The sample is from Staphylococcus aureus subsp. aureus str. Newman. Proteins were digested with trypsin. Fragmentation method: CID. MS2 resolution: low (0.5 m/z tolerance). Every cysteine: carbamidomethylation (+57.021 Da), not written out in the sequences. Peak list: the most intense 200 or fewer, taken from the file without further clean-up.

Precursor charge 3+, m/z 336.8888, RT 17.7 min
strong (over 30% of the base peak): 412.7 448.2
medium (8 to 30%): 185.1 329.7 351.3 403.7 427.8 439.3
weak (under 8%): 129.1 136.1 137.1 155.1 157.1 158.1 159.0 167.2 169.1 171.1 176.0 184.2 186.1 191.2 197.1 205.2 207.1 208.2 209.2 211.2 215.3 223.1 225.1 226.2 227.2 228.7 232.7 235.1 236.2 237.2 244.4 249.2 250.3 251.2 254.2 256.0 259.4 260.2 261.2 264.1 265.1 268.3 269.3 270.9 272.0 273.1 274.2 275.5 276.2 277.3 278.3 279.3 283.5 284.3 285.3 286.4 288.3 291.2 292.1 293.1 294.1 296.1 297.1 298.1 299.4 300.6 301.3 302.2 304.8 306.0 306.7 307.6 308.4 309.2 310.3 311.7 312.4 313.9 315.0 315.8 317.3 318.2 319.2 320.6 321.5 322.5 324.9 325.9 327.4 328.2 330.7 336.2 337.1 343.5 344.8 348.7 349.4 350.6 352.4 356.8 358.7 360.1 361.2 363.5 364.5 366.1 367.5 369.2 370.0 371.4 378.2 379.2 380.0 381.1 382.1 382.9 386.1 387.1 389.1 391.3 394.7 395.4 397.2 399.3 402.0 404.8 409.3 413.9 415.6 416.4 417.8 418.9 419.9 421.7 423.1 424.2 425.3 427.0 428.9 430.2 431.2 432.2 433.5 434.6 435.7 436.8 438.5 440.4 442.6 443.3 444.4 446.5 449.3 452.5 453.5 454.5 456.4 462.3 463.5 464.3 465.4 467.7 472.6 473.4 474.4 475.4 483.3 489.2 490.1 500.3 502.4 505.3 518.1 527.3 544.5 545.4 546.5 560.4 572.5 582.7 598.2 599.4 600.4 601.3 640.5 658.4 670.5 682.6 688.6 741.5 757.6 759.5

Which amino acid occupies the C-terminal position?
K = lysine.

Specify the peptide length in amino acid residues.
Residue count: 9.

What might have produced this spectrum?
LASHK[Label:13C(6)15N(2)]LPVK[Label:13C(6)15N(2)] (99%)

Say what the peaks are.
155.1 = y1+, 157.1 = a2+, 185.1 = b2+, 232.7 = y4++, 273.1 = b5++, 329.7 = b6++, 351.3 = y3+, 352.4 = y3+ isotope, 403.7 = y7-H2O++, 412.7 = y7++, 427.8 = b8++, 439.3 = y8-H2O++, 448.2 = y8++, 464.3 = y4+, 465.4 = y4+ isotope, 545.4 = b5+, 546.5 = b5+ isotope, 600.4 = y5+, 601.3 = y5+ isotope

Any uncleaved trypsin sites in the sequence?
No, none.

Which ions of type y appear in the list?
y1, y3, y4, y5, y7 and y8.

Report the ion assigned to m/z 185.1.
What appears at m/z 185.1 is b2+, namely the first 2 residues (LA), charge 1+.

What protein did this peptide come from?
Large ribosomal subunit protein uL16 (rplP, A6QJ85), residues 120 to 128.